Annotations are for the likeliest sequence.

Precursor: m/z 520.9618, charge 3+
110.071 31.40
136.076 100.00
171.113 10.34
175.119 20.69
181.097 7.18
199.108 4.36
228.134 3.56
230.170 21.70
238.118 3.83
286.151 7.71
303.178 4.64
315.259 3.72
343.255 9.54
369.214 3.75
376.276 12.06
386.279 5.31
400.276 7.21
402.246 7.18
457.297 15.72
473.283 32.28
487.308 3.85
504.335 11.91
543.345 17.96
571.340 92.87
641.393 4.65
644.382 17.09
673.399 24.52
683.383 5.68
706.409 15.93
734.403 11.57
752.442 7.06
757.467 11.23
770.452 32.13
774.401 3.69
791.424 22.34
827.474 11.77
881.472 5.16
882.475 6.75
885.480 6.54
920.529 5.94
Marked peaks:
* 175.119 = y1
* 303.178 = y2
* 402.246 = y3
* 473.283 = y4
* 673.399 = y6
* 770.452 = y7
* 827.474 = y8
* 343.255 = b1
* 400.276 = b2
* 457.297 = b3
* 571.340 = b4
* 734.403 = b5
* 791.424 = b6
* 286.151 = y2-NH3
* 752.442 = y7-H2O
* 774.401 = b6-NH3
* 315.259 = a1
* 543.345 = a4
* 706.409 = a5
* 171.113 = int(VA)
* 181.097 = int(PT-H2O)
* 199.108 = int(PT)
* 228.134 = int(VQ)
* 369.214 = int(PTVA)
* 136.076 = immonium Y
* 230.170 = tag ion
Putative peptide: [TMT6plex]-LGGNYGPTVAVQR (confidence 99%)
Modifications: a TMT 6/10/11-plex tag on the N-terminus; Calculated monoisotopic mass: 1559.8623 Da; Error: +0.8 ppm; Explained intensity: 79%; Source protein: Branched-chain-amino-acid aminotransferase, mitochondrial (Bcat2, O35855); Position in protein: 231-243; Observed mass: 1559.864 Da; Residues the ladder does not order: T8-V9

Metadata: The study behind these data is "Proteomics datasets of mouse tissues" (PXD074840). The biological material was derived from Mus musculus. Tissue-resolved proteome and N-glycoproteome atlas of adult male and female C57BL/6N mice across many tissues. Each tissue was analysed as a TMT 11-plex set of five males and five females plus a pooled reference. Enzymatic digestion was performed using trypsin. MS2 spectra: HCD, acquired on Orbitrap Exploris 240.